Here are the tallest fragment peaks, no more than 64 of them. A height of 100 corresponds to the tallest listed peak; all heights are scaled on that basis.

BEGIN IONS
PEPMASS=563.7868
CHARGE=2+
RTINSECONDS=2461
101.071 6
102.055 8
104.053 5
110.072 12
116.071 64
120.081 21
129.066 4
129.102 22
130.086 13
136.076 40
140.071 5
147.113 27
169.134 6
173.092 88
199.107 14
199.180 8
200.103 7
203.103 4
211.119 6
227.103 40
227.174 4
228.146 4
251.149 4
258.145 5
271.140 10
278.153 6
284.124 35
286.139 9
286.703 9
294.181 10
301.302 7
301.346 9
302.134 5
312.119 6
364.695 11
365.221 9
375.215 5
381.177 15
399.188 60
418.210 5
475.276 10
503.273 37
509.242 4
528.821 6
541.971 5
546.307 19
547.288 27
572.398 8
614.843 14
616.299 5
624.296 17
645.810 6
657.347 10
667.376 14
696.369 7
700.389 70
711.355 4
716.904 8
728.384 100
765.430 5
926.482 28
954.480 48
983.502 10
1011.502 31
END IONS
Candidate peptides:
#1 ARFQPGAPEGP: 99%
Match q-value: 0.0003
Organism: Mus musculus
Measured neutral mass: 1125.559 Da
Termini: one end was not made by the enzyme
Stretches of unproven order: A1-R2, P5-G6
Peak identities: [(116.071, "y1"), (173.092, "y2"), (302.134, "y3"), (399.188, "y4"), (624.296, "y7"), (228.146, "b2"), (375.215, "b3"), (503.273, "b4"), (657.347, "b6"), (728.384, "b7"), (364.695, "b7 2+"), (954.480, "b9"), (1011.502, "b10"), (284.124, "y3-H2O"), (381.177, "y4-H2O"), (211.119, "b2-NH3"), (711.355, "b7-NH3"), (475.276, "a4"), (700.389, "a7"), (926.482, "a9"), (983.502, "a10"), (129.066, "internal-GA"), (199.107, "internal-PE-CO"), (227.103, "internal-PE"), (101.071, "Imm-Q"), (102.055, "Imm-E"), (120.081, "Imm-F")]

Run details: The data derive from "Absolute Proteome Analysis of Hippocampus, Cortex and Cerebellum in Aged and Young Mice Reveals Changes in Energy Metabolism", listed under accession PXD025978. Sample species: Mus musculus. The sample: strain: C57BL/10J; extract: SDS lysate, MED FASP LysC and trypsin digest. Digestion was done with trypsin. The instrument in this experiment was Q Exactive HF; ions were fragmented by HCD.